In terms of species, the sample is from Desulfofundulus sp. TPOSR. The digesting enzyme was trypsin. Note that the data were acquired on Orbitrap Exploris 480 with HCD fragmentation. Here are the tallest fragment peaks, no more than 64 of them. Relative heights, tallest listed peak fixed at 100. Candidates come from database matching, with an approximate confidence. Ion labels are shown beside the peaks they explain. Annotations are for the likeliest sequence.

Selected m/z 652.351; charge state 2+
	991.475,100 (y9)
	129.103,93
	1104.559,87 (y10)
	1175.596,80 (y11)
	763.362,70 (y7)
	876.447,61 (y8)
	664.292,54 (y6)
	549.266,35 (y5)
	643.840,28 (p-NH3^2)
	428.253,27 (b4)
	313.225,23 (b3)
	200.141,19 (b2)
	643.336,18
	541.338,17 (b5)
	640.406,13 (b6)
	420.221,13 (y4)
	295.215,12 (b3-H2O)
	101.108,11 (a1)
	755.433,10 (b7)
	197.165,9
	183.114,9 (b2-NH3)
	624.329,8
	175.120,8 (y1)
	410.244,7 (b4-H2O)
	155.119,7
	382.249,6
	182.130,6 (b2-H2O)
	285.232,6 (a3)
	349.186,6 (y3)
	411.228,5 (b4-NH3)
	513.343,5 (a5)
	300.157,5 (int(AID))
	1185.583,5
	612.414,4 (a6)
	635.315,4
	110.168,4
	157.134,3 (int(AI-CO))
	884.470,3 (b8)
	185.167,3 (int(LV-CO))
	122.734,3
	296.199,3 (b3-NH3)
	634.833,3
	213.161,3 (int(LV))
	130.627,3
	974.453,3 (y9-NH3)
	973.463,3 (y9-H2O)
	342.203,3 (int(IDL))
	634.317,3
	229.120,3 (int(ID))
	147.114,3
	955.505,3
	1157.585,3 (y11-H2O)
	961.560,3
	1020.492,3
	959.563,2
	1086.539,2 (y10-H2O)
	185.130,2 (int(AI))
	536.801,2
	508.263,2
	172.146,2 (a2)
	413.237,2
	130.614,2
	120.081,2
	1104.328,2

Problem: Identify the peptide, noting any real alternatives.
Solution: KAIDLVDEASSR - 99%

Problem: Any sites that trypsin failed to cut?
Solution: Count: 1. Location: after K1.